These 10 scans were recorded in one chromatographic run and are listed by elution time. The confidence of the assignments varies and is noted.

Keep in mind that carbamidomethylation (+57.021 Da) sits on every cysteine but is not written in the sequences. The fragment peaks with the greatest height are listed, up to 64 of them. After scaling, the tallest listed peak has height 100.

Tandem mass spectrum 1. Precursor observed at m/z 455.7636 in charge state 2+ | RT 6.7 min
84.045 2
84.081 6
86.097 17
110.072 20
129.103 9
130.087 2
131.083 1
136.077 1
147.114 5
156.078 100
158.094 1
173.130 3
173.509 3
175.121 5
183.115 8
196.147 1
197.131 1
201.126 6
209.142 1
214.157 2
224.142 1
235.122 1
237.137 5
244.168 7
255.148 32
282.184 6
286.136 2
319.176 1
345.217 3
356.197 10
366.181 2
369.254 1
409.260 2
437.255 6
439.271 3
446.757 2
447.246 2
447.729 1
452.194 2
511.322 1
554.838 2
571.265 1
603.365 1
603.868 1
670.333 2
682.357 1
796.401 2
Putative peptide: unknown

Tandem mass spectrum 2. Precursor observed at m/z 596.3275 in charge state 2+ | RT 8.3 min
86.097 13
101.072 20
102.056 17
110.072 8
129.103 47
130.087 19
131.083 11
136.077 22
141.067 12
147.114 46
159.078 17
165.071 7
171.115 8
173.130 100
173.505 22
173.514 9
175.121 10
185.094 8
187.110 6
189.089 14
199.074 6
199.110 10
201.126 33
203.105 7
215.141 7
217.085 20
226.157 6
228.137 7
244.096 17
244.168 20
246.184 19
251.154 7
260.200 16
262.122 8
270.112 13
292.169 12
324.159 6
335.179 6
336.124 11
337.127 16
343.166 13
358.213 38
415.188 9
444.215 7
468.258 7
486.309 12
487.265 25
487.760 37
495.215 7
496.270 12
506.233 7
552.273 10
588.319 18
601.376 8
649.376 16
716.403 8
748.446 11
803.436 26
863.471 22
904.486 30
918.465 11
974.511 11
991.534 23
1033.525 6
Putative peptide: TVQDVYKPNK
Certainty: near certain
Lower-ranked matches: nothing close
Protein: Sulfate adenylyltransferase (MET3, P08536)
Matched peaks:
86.097 13 unassigned
101.072 20 Imm-Q
102.056 17 unassigned
110.072 8 unassigned
129.103 47 y1-H2O+
130.087 19 y1-NH3+
131.083 11 unassigned
136.077 22 Imm-Y
141.067 12 unassigned
147.114 46 y1+
159.078 17 unassigned
165.071 7 unassigned
171.115 8 unassigned
173.130 100 a2+
173.505 22 unassigned
173.514 9 unassigned
175.121 10 unassigned
185.094 8 unassigned
187.110 6 unassigned
189.089 14 unassigned
199.074 6 unassigned
199.110 10 unassigned
201.126 33 b2+
203.105 7 unassigned
215.141 7 unassigned
217.085 20 unassigned
226.157 6 int KP
228.137 7 int VQ
244.096 17 int QD
244.168 20 unassigned
246.184 19 unassigned
251.154 7 unassigned
260.200 16 unassigned
262.122 8 unassigned
270.112 13 unassigned
292.169 12 int YK
324.159 6 unassigned
335.179 6 unassigned
336.124 11 unassigned
337.127 16 unassigned
343.166 13 int VQD
358.213 38 y3+
415.188 9 unassigned
444.215 7 b4+
468.258 7 unassigned
486.309 12 y4+
487.265 25 y8-H2O++
487.760 37 y8-NH3++
495.215 7 unassigned
496.270 12 y8++
506.233 7 int QDVY
552.273 10 unassigned
588.319 18 unassigned
601.376 8 unassigned
649.376 16 y5+
716.403 8 unassigned
748.446 11 y6+
803.436 26 unassigned
863.471 22 y7+
904.486 30 unassigned
918.465 11 unassigned
974.511 11 y8-NH3+
991.534 23 y8+
1033.525 6 unassigned

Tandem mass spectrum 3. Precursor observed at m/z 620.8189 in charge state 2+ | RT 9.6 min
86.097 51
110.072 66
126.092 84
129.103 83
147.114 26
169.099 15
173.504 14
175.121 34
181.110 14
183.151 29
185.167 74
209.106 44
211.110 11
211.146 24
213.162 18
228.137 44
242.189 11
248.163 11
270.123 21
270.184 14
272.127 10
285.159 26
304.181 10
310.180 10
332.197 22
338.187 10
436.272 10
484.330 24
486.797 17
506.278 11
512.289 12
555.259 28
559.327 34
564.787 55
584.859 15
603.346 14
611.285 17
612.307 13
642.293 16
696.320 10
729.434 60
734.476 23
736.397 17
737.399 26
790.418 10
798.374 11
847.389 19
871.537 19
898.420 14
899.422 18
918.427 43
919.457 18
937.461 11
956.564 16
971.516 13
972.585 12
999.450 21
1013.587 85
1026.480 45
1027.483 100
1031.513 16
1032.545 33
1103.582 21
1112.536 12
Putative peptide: KLEDLSPSTHN
Certainty: likely
Lower-ranked matches: nothing close
Matched peaks:
86.097 51 Imm-L/I
110.072 66 Imm-H
126.092 84 unassigned
129.103 83 unassigned
147.114 26 unassigned
169.099 15 unassigned
173.504 14 unassigned
175.121 34 unassigned
181.110 14 unassigned
183.151 29 unassigned
185.167 74 unassigned
209.106 44 unassigned
211.110 11 unassigned
211.146 24 unassigned
213.162 18 unassigned
228.137 44 unassigned
242.189 11 b2+
248.163 11 unassigned
270.123 21 y2+
270.184 14 unassigned
272.127 10 unassigned
285.159 26 unassigned
304.181 10 unassigned
310.180 10 unassigned
332.197 22 unassigned
338.187 10 unassigned
436.272 10 unassigned
484.330 24 unassigned
486.797 17 unassigned
506.278 11 unassigned
512.289 12 unassigned
555.259 28 y5+
559.327 34 unassigned
564.787 55 unassigned
584.859 15 unassigned
603.346 14 unassigned
611.285 17 unassigned
612.307 13 prec-NH3++
642.293 16 y6+
696.320 10 unassigned
729.434 60 unassigned
734.476 23 unassigned
736.397 17 unassigned
737.399 26 unassigned
790.418 10 unassigned
798.374 11 unassigned
847.389 19 unassigned
871.537 19 unassigned
898.420 14 unassigned
899.422 18 unassigned
918.427 43 unassigned
919.457 18 unassigned
937.461 11 unassigned
956.564 16 unassigned
971.516 13 b9+
972.585 12 unassigned
999.450 21 y9+
1013.587 85 unassigned
1026.480 45 unassigned
1027.483 100 unassigned
1031.513 16 unassigned
1032.545 33 unassigned
1103.582 21 unassigned
1112.536 12 y10+

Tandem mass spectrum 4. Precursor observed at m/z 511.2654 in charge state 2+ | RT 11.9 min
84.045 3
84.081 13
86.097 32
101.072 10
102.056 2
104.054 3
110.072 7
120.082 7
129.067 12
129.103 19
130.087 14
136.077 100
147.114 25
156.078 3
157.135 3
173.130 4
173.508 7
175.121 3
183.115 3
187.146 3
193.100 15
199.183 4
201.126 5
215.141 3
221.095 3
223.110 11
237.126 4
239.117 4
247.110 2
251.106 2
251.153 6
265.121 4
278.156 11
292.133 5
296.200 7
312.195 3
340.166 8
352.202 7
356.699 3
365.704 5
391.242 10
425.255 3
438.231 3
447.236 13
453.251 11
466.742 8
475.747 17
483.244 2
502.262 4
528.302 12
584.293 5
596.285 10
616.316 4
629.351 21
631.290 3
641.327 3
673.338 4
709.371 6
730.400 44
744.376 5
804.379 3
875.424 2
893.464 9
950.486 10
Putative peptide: AGYTTHLMK
Certainty: near certain
Lower-ranked matches: nothing close
Matched peaks:
84.045 3 unassigned
84.081 13 Imm-K-NH3
86.097 32 Imm-L/I
101.072 10 a2+
102.056 2 unassigned
104.054 3 Imm-M
110.072 7 Imm-H
120.082 7 unassigned
129.067 12 b2+
129.103 19 y1-H2O+
130.087 14 y1-NH3+
136.077 100 Imm-Y
147.114 25 y1+
156.078 3 unassigned
157.135 3 unassigned
173.130 4 unassigned
173.508 7 unassigned
175.121 3 unassigned
183.115 3 unassigned
187.146 3 unassigned
193.100 15 int GY-CO
199.183 4 unassigned
201.126 5 unassigned
215.141 3 unassigned
221.095 3 int GY
223.110 11 unassigned
237.126 4 int YT-CO
239.117 4 int TH
247.110 2 int YT-H2O
251.106 2 unassigned
251.153 6 int HL
265.121 4 int YT
278.156 11 y2+
292.133 5 b3+
296.200 7 unassigned
312.195 3 unassigned
340.166 8 int TTH
352.202 7 int THL
356.699 3 y6-H2O++
365.704 5 y6++
391.242 10 y3+
425.255 3 unassigned
438.231 3 y7-H2O++
447.236 13 y7++
453.251 11 int TTHL
466.742 8 y8-H2O++
475.747 17 y8++
483.244 2 int THLM
502.262 4 prec-H2O++
528.302 12 y4+
584.293 5 unassigned
596.285 10 unassigned
616.316 4 unassigned
629.351 21 y5+
631.290 3 b6+
641.327 3 unassigned
673.338 4 unassigned
709.371 6 unassigned
730.400 44 y6+
744.376 5 b7+
804.379 3 unassigned
875.424 2 b8+
893.464 9 y7+
950.486 10 y8+

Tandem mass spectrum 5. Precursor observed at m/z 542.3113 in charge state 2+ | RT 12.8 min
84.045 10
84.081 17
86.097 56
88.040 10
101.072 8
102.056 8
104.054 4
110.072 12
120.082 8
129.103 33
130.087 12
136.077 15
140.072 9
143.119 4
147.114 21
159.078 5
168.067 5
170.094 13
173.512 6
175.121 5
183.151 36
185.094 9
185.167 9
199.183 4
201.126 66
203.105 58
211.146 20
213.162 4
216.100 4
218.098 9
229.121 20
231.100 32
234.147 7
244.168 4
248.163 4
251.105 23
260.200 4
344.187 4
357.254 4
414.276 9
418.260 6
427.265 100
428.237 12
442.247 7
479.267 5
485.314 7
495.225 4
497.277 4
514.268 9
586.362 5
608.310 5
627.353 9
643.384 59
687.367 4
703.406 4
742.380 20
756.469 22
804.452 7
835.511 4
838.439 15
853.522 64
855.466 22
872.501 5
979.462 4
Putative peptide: TEPLGTAGPLK
Certainty: near certain
Lower-ranked matches: nothing close
Protein: Mannose-1-phosphate guanyltransferase (PSA1, P41940)
Matched peaks:
84.045 10 Imm-E-H2O
84.081 17 Imm-K-NH3
86.097 56 Imm-L/I
88.040 10 unassigned
101.072 8 unassigned
102.056 8 Imm-E
104.054 4 unassigned
110.072 12 unassigned
120.082 8 unassigned
129.103 33 y1-H2O+
130.087 12 y1-NH3+
136.077 15 unassigned
140.072 9 unassigned
143.119 4 unassigned
147.114 21 y1+
159.078 5 int GT
168.067 5 unassigned
170.094 13 unassigned
173.512 6 unassigned
175.121 5 unassigned
183.151 36 int PL-CO
185.094 9 unassigned
185.167 9 unassigned
199.183 4 unassigned
201.126 66 unassigned
203.105 58 a2+
211.146 20 int PL
213.162 4 unassigned
216.100 4 unassigned
218.098 9 unassigned
229.121 20 unassigned
231.100 32 b2+
234.147 7 unassigned
244.168 4 unassigned
248.163 4 unassigned
251.105 23 unassigned
260.200 4 y2+
344.187 4 unassigned
357.254 4 y3+
414.276 9 y4+
418.260 6 y9-H2O++
427.265 100 y9++
428.237 12 unassigned
442.247 7 unassigned
479.267 5 unassigned
485.314 7 y5+
495.225 4 unassigned
497.277 4 int PLGTAG
514.268 9 unassigned
586.362 5 y6+
608.310 5 unassigned
627.353 9 unassigned
643.384 59 y7+
687.367 4 unassigned
703.406 4 unassigned
742.380 20 unassigned
756.469 22 y8+
804.452 7 unassigned
835.511 4 y9-H2O+
838.439 15 unassigned
853.522 64 y9+
855.466 22 unassigned
872.501 5 unassigned
979.462 4 unassigned

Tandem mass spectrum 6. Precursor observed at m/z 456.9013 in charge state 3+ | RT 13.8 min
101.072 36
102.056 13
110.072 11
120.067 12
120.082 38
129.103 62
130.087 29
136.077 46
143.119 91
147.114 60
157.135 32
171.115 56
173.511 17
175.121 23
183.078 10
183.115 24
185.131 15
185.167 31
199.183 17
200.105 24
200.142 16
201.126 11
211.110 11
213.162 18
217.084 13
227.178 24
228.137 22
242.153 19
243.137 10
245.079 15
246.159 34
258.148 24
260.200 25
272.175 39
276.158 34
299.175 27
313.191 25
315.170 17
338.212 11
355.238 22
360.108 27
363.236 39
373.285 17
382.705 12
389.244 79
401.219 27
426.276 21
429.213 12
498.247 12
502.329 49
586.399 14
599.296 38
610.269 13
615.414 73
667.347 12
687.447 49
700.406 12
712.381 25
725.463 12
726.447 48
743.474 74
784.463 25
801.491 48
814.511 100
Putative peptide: LADEDLLTHDAR
Certainty: very likely
Lower-ranked matches: nothing close
Protein: Zuotin (ZUO1, P32527)
Matched peaks:
101.072 36 unassigned
102.056 13 Imm-E
110.072 11 Imm-H
120.067 12 unassigned
120.082 38 unassigned
129.103 62 unassigned
130.087 29 unassigned
136.077 46 unassigned
143.119 91 unassigned
147.114 60 unassigned
157.135 32 a2+
171.115 56 unassigned
173.511 17 unassigned
175.121 23 y1+
183.078 10 unassigned
183.115 24 unassigned
185.131 15 b2+
185.167 31 unassigned
199.183 17 unassigned
200.105 24 unassigned
200.142 16 unassigned
201.126 11 unassigned
211.110 11 unassigned
213.162 18 unassigned
217.084 13 unassigned
227.178 24 unassigned
228.137 22 unassigned
242.153 19 unassigned
243.137 10 unassigned
245.079 15 unassigned
246.159 34 y2+
258.148 24 unassigned
260.200 25 unassigned
272.175 39 unassigned
276.158 34 unassigned
299.175 27 unassigned
313.191 25 unassigned
315.170 17 unassigned
338.212 11 unassigned
355.238 22 unassigned
360.108 27 unassigned
363.236 39 unassigned
373.285 17 unassigned
382.705 12 unassigned
389.244 79 unassigned
401.219 27 unassigned
426.276 21 unassigned
429.213 12 unassigned
498.247 12 y4+
502.329 49 unassigned
586.399 14 unassigned
599.296 38 y5+
610.269 13 unassigned
615.414 73 unassigned
667.347 12 unassigned
687.447 49 unassigned
700.406 12 unassigned
712.381 25 y6+
725.463 12 unassigned
726.447 48 unassigned
743.474 74 unassigned
784.463 25 unassigned
801.491 48 unassigned
814.511 100 unassigned

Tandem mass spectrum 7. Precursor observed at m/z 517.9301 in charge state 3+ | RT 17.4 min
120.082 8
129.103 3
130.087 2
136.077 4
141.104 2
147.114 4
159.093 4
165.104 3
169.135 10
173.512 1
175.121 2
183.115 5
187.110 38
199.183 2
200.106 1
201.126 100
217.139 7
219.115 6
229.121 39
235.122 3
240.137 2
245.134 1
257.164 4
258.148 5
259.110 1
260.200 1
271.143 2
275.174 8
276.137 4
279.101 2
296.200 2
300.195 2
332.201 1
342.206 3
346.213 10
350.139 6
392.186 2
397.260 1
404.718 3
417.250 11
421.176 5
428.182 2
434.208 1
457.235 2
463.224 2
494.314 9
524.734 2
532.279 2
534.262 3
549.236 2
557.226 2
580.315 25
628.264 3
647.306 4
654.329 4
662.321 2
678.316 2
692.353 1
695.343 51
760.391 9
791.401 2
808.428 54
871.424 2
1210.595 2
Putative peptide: LMPGGSEEAWPHIK
Certainty: very likely
Lower-ranked matches: nothing close
Protein: 6-phosphogluconate dehydrogenase, decarboxylating 1 (GND1, P38720)
Matched peaks:
120.082 8 unassigned
129.103 3 y1-H2O+
130.087 2 y1-NH3+
136.077 4 unassigned
141.104 2 unassigned
147.114 4 y1+
159.093 4 Imm-W
165.104 3 unassigned
169.135 10 unassigned
173.512 1 unassigned
175.121 2 unassigned
183.115 5 unassigned
187.110 38 unassigned
199.183 2 unassigned
200.106 1 unassigned
201.126 100 unassigned
217.139 7 a2+
219.115 6 unassigned
229.121 39 unassigned
235.122 3 unassigned
240.137 2 unassigned
245.134 1 b2+
257.164 4 unassigned
258.148 5 unassigned
259.110 1 unassigned
260.200 1 y2+
271.143 2 unassigned
275.174 8 unassigned
276.137 4 unassigned
279.101 2 unassigned
296.200 2 unassigned
300.195 2 unassigned
332.201 1 unassigned
342.206 3 unassigned
346.213 10 unassigned
350.139 6 unassigned
392.186 2 unassigned
397.260 1 y3+
404.718 3 unassigned
417.250 11 unassigned
421.176 5 unassigned
428.182 2 unassigned
434.208 1 unassigned
457.235 2 unassigned
463.224 2 unassigned
494.314 9 y4+
524.734 2 unassigned
532.279 2 unassigned
534.262 3 unassigned
549.236 2 unassigned
557.226 2 unassigned
580.315 25 unassigned
628.264 3 unassigned
647.306 4 unassigned
654.329 4 y12++
662.321 2 unassigned
678.316 2 unassigned
692.353 1 unassigned
695.343 51 unassigned
760.391 9 unassigned
791.401 2 unassigned
808.428 54 unassigned
871.424 2 unassigned
1210.595 2 y11+

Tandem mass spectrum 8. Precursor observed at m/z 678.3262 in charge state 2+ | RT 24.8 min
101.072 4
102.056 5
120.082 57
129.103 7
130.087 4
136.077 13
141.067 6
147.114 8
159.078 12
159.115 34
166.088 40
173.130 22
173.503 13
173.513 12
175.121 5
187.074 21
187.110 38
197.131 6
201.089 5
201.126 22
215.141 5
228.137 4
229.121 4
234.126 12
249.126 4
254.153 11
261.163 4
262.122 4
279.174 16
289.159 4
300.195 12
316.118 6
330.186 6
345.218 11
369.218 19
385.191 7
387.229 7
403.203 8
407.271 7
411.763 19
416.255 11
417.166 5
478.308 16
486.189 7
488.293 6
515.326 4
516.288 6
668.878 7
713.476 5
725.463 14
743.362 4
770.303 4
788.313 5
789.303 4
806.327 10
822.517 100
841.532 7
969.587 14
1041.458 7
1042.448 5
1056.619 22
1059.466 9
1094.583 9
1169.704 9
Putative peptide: GEETSTNSIASIF
Certainty: near certain
Lower-ranked matches: nothing close
Matched peaks:
101.072 4 unassigned
102.056 5 Imm-E
120.082 57 Imm-F
129.103 7 unassigned
130.087 4 unassigned
136.077 13 unassigned
141.067 6 unassigned
147.114 8 unassigned
159.078 12 a2+
159.115 34 unassigned
166.088 40 y1+
173.130 22 unassigned
173.503 13 unassigned
173.513 12 unassigned
175.121 5 unassigned
187.074 21 b2+
187.110 38 unassigned
197.131 6 unassigned
201.089 5 unassigned
201.126 22 unassigned
215.141 5 unassigned
228.137 4 unassigned
229.121 4 unassigned
234.126 12 unassigned
249.126 4 unassigned
254.153 11 unassigned
261.163 4 y2-H2O+
262.122 4 unassigned
279.174 16 y2+
289.159 4 unassigned
300.195 12 unassigned
316.118 6 b3+
330.186 6 unassigned
345.218 11 unassigned
369.218 19 unassigned
385.191 7 unassigned
387.229 7 unassigned
403.203 8 unassigned
407.271 7 unassigned
411.763 19 unassigned
416.255 11 unassigned
417.166 5 b4+
478.308 16 unassigned
486.189 7 b5-H2O+
488.293 6 unassigned
515.326 4 unassigned
516.288 6 unassigned
668.878 7 unassigned
713.476 5 unassigned
725.463 14 unassigned
743.362 4 unassigned
770.303 4 unassigned
788.313 5 b8-H2O+
789.303 4 b8-NH3+
806.327 10 b8+
822.517 100 unassigned
841.532 7 unassigned
969.587 14 unassigned
1041.458 7 unassigned
1042.448 5 unassigned
1056.619 22 unassigned
1059.466 9 b11-H2O+
1094.583 9 unassigned
1169.704 9 unassigned

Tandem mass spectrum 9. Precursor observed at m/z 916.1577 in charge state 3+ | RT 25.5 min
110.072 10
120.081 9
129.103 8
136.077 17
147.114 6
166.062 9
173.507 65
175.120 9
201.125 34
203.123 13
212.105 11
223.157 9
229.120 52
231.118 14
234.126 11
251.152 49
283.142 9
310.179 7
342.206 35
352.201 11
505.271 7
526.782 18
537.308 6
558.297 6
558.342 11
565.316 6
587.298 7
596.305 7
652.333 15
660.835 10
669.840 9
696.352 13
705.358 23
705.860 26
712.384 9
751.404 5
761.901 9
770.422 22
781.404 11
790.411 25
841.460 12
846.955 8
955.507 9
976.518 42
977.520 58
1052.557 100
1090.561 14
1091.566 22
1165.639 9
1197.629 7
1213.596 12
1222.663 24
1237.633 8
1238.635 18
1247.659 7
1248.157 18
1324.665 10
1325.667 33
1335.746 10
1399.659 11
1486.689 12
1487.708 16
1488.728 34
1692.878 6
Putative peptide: LHTAGWTSLHSFAIGLPNAPDLQAAR via the M+2 peak
Certainty: near certain
Lower-ranked matches: nothing close
Protein: Asparagine synthetase [glutamine-hydrolyzing] 1 (ASN1, P49089)
Matched peaks:
110.072 10 Imm-H
120.081 9 Imm-F
129.103 8 unassigned
136.077 17 unassigned
147.114 6 unassigned
166.062 9 unassigned
173.507 65 unassigned
175.120 9 y1+
201.125 34 int SL
203.123 13 unassigned
212.105 11 int PN
223.157 9 a2+
229.120 52 int DL
231.118 14 unassigned
234.126 11 unassigned
251.152 49 b2+
283.142 9 int PNA
310.179 7 unassigned
342.206 35 unassigned
352.201 11 b3+
505.271 7 unassigned
526.782 18 y10++
537.308 6 unassigned
558.297 6 unassigned
558.342 11 y5+
565.316 6 unassigned
587.298 7 b11-H2O++
596.305 7 b11++
652.333 15 unassigned
660.835 10 b12-H2O++
669.840 9 b12++
696.352 13 b13-H2O++
705.358 23 b13++
705.860 26 b13++ iso1
712.384 9 unassigned
751.404 5 unassigned
761.901 9 b14++
770.422 22 y7+
781.404 11 b15-H2O++
790.411 25 b15++
841.460 12 y8+
846.955 8 b16++
955.507 9 y9+
976.518 42 unassigned
977.520 58 unassigned
1052.557 100 y10+
1090.561 14 unassigned
1091.566 22 unassigned
1165.639 9 y11+
1197.629 7 unassigned
1213.596 12 unassigned
1222.663 24 y12+
1237.633 8 unassigned
1238.635 18 unassigned
1247.659 7 y24++
1248.157 18 y24++ iso1
1324.665 10 unassigned
1325.667 33 unassigned
1335.746 10 y13+
1399.659 11 unassigned
1486.689 12 unassigned
1487.708 16 unassigned
1488.728 34 unassigned
1692.878 6 unassigned

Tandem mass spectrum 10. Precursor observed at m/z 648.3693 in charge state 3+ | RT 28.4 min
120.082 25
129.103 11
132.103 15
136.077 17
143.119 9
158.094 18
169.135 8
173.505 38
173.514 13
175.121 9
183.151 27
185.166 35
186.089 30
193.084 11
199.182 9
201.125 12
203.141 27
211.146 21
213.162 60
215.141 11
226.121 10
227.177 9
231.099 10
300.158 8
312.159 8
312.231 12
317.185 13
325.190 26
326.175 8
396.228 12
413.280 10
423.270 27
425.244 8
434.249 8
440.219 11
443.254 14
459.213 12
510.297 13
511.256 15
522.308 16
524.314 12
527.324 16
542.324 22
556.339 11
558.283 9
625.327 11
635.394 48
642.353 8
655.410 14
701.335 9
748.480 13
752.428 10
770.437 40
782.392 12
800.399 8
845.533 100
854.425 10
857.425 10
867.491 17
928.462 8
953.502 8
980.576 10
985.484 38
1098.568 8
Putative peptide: VYHEATVGAGLPIISFLR
Certainty: near certain
Lower-ranked matches: nothing close
Protein: Homoserine dehydrogenase (HOM6, P31116)
Matched peaks:
120.082 25 Imm-F
129.103 11 unassigned
132.103 15 unassigned
136.077 17 Imm-Y
143.119 9 unassigned
158.094 18 y1-NH3+
169.135 8 unassigned
173.505 38 unassigned
173.514 13 unassigned
175.121 9 y1+
183.151 27 unassigned
185.166 35 unassigned
186.089 30 int GAG
193.084 11 unassigned
199.182 9 unassigned
201.125 12 unassigned
203.141 27 unassigned
211.146 21 unassigned
213.162 60 unassigned
215.141 11 unassigned
226.121 10 unassigned
227.177 9 unassigned
231.099 10 unassigned
300.158 8 unassigned
312.159 8 unassigned
312.231 12 unassigned
317.185 13 unassigned
325.190 26 unassigned
326.175 8 unassigned
396.228 12 unassigned
413.280 10 unassigned
423.270 27 y7++
425.244 8 unassigned
434.249 8 unassigned
440.219 11 unassigned
443.254 14 unassigned
459.213 12 unassigned
510.297 13 unassigned
511.256 15 unassigned
522.308 16 y4+
524.314 12 unassigned
527.324 16 unassigned
542.324 22 unassigned
556.339 11 unassigned
558.283 9 unassigned
625.327 11 unassigned
635.394 48 y5+
642.353 8 unassigned
655.410 14 unassigned
701.335 9 b6+
748.480 13 y6+
752.428 10 unassigned
770.437 40 unassigned
782.392 12 b7-H2O+
800.399 8 b7+
845.533 100 y7+
854.425 10 unassigned
857.425 10 b8+
867.491 17 unassigned
928.462 8 b9+
953.502 8 unassigned
980.576 10 unassigned
985.484 38 b10+
1098.568 8 b11+

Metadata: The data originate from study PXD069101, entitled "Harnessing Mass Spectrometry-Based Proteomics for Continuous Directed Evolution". The sample was taken from Saccharomyces cerevisiae. Yeast OrthoRep populations carrying the Arabidopsis methionine synthases AtMS1 or AtMS2 were continuously evolved under rising selenomethionine in methionine-free medium. Label-free untargeted proteomics compared evolved with unevolved (starter) populations of each enzyme to assess target enzyme abundance and host methionine metabolic adaptation. Sample conditions: method: nano C18 LC, Orbitrap Fusion DDA, label-free. Proteins were cut into peptides with trypsin. These are HCD spectra.